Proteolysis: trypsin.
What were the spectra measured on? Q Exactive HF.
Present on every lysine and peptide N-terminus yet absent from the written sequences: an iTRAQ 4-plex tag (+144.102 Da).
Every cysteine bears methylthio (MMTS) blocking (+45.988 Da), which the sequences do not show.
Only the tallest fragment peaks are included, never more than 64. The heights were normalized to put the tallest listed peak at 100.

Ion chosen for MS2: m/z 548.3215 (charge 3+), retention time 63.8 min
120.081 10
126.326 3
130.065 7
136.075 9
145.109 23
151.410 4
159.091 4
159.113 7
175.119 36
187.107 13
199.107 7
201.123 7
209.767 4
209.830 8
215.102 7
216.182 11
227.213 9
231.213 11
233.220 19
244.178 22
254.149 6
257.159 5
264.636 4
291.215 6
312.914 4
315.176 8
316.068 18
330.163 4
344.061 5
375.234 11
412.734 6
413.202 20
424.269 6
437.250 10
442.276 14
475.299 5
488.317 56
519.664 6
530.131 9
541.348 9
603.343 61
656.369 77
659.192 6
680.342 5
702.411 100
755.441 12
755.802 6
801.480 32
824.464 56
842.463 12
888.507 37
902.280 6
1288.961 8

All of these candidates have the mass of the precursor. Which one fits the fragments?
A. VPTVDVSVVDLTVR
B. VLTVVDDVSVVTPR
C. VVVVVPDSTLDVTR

Choice A, VPTVDVSVVDLTVR. The counts of b and y ions that match are 13 for A, 2 for B and 4 for C.

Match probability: 99%
Fragment ions: [(702.411, "y6"), (656.369, "b5"), (603.343, "y5"), (488.317, "y4"), (824.464, "b7-H2O"), (888.507, "y8"), (175.119, "y1"), (801.480, "y7"), (145.109, "tag ion"), (244.178, "b1"), (413.202, "int PTVD"), (442.276, "b3"), (187.107, "int VS"), (755.441, "b6"), (842.463, "b7"), (375.234, "y3"), (216.182, "a1"), (541.348, "b4"), (201.123, "int TV"), (199.107, "int PT"), (159.113, "int VS-CO"), (215.102, "int VD"), (424.269, "b3-H2O"), (257.159, "y2-NH3"), (330.163, "int DLT")]